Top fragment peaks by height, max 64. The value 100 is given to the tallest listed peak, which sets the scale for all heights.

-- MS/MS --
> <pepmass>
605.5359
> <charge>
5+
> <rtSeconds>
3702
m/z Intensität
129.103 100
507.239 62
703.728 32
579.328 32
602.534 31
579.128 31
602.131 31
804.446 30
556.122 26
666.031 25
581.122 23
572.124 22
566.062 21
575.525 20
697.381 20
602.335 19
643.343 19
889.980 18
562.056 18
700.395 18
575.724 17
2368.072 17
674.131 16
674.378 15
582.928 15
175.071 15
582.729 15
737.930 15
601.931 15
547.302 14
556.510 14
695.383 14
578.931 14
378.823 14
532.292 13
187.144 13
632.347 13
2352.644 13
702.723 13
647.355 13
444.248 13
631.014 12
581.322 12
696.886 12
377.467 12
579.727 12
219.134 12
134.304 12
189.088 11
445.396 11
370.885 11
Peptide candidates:
- DSKIKQSQLTSSLSKVRKMDVEKSTLS, fairly high
Modified residues: none | Calculated mass: 3022.6332 Da | Precursor mass error: +3.3 ppm | Intensity explained: 29% | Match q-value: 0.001 | Measured neutral mass: 3022.643 Da | Order not fixed by the main ion series: D1-I4, K5-Q6, S7-Q8, S11-L13, S14-K15, R17-T25, L26-S27
Annotation: y_2 at 219.134, y_11 2+ at 647.355, y_12 2+ at 696.886, y_14 2+ at 804.446, y_17 3+ at 632.347, y_18 3+ at 666.031, y_19 3+ at 703.728, b_4 at 444.248, b_6 at 700.395, b_12-H2O 2+ at 643.343, a_2 at 175.071, parent-H2O 5+ at 601.931, parent-NH3 5+ at 602.131, parent-NH3 5+ iso1 at 602.335, parent-NH3 5+ iso2 at 602.534

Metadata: This sample is of Trichoplusia ni origin. Recorded for this sample: strain: High Five cells; material: purified recombinant human UBR4/KCMF1/CALM1 complex with copurified insect proteins; extract: HisTrap affinity and size-exclusion purification. The digestion used Asp-N. Spectra from Orbitrap Exploris 480, fragmentation method HCD.